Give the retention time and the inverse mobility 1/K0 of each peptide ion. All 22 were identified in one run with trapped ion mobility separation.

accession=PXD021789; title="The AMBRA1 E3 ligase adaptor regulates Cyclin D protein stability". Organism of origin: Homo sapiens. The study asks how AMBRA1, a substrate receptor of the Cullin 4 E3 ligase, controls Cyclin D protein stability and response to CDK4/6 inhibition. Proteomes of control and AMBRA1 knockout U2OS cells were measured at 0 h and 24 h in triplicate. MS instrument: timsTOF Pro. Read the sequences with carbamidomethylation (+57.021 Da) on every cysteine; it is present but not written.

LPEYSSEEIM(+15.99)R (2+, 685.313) RT 13.4 min; 1/K0 = 0.982
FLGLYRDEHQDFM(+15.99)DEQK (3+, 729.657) RT 16.8 min; 1/K0 = 0.930
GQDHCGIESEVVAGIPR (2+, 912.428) RT 18.8 min; 1/K0 = 1.111
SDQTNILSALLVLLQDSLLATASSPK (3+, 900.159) RT 47.2 min; 1/K0 = 1.159
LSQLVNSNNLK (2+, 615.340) RT 12.8 min; 1/K0 = 0.937
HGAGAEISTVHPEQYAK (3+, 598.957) RT 10.6 min; 1/K0 = 0.933
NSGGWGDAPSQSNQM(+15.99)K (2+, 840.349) RT 7.1 min; 1/K0 = 1.033
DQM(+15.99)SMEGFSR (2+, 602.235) RT 9.6 min; 1/K0 = 0.897
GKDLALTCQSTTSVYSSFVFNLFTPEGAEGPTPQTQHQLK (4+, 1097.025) RT 30.4 min; 1/K0 = 1.222
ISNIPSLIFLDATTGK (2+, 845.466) RT 32.2 min; 1/K0 = 1.071
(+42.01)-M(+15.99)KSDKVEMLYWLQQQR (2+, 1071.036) RT 22.3 min; 1/K0 = 1.230
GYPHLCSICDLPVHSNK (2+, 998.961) RT 18.1 min; 1/K0 = 1.227
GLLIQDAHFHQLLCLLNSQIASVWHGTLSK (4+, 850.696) RT 41.6 min; 1/K0 = 1.046
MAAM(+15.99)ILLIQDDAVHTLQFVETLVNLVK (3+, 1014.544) RT 47.1 min; 1/K0 = 1.098
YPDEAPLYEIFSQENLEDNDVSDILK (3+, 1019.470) RT 36.9 min; 1/K0 = 1.048
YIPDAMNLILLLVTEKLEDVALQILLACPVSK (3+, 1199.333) RT 47.2 min; 1/K0 = 1.210
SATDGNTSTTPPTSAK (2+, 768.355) RT 4.2 min; 1/K0 = 0.993
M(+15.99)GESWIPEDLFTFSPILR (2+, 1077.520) RT 39.8 min; 1/K0 = 1.211
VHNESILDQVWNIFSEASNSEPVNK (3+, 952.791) RT 38.4 min; 1/K0 = 1.064
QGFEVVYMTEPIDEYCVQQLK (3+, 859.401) RT 31.4 min; 1/K0 = 0.975
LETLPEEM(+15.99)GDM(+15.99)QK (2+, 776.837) RT 10.8 min; 1/K0 = 1.011
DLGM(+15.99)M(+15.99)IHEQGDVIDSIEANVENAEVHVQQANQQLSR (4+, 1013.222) RT 33.7 min; 1/K0 = 1.165